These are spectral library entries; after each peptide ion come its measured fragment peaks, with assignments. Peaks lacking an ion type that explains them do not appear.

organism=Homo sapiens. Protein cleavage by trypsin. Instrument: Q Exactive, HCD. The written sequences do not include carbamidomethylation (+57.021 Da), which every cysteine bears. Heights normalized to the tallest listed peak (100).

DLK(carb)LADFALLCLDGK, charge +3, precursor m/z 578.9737
120.080 86 Imm-F
129.101 11 y1-H2O
130.085 9 y1-NH3
133.042 13 Imm-C(cam)
147.111 17 y1
185.127 12 int LA
186.122 33 y2-H2O
199.179 20 int LL-CO
201.123 26 a2
204.133 53 y2
227.174 16 int LL
229.117 16 b2
246.126 29 int LC-CO
274.120 32 int LC
319.160 57 y3
383.190 22 b3-NH3
387.202 14 int LLC
389.146 28 int CLD
400.216 61 b3
432.243 31 y4
496.271 12 b4-NH3
513.302 20 b4
567.314 16 b5-NH3
592.275 100 y5
699.364 12 b6
705.354 94 y6
818.438 52 y7
829.398 17 b7-NH3
846.429 23 b7
889.475 16 y8
Conf.: probable, 90%

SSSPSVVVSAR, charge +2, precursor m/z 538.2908
112.087 15 Imm-R-NH3
147.077 16 a2
157.061 30 b2-H2O
175.118 100 y1
244.092 22 b3-H2O
407.742 33 y8 2+
432.256 32 y4
531.324 64 y5
630.392 45 y6
717.424 67 y7
814.475 84 y8
901.503 16 y9
Conf.: confident, 99%

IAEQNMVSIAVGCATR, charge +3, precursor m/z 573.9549
143.117 9 int AV-CO
157.132 6 a2
159.111 3 int VS-CO
171.111 7 int AV
173.128 13 int SI-CO
175.118 13 y1
185.127 8 b2
187.107 4 int VS
201.122 7 int SI
218.058 5 int GC
243.108 6 int QN
259.137 4 y2-NH3
276.164 5 y2
289.094 4 int GCA
347.202 7 y3
354.140 5 int EQN-H2O
372.149 6 int EQN
442.227 5 b4
507.231 17 y4
539.242 6 b5-NH3
547.229 6 y5-NH3
556.270 17 b5
564.253 100 y5
663.322 57 y6
670.287 6 b6-NH3
687.309 18 b6
734.358 64 y7
786.374 6 b7
847.444 10 y8
855.397 17 b8-H2O
873.414 7 b8
934.473 33 y9
1033.546 4 y10
Conf.: confident, 99%